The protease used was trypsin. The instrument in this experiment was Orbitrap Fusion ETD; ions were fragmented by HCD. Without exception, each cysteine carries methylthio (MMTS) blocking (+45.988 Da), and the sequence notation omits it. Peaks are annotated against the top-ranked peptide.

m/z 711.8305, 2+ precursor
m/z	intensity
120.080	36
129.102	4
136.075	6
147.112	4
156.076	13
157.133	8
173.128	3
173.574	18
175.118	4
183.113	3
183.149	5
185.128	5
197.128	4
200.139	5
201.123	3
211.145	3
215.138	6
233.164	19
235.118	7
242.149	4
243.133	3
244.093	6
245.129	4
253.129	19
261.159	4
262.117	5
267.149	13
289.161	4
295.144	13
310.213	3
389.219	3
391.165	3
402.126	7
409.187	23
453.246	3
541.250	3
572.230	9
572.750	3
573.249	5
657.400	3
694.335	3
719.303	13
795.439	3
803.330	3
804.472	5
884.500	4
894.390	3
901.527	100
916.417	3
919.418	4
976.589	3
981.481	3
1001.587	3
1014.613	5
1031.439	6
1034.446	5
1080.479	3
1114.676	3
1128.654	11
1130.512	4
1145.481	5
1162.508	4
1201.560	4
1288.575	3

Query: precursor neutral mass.
Neutral mass: 1421.646 Da; formula: (m/z − 1.00728) × 2.

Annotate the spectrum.
120.080: imm(F), 233.164: a2, 253.129: y2, 156.076: y1, 719.303: y6, 572.230: y5, 235.118: y2-H2O, 402.126: y3, 1034.446: y9, 1145.481: y10-NH3, 573.249: y10-NH3^2, 919.418: y8, 1162.508: y10, 261.159: b2, 572.750: y10-H2O^2, 389.219: b3

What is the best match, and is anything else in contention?
FIQDSIFGLCPH (0.99)

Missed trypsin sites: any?
No site was missed.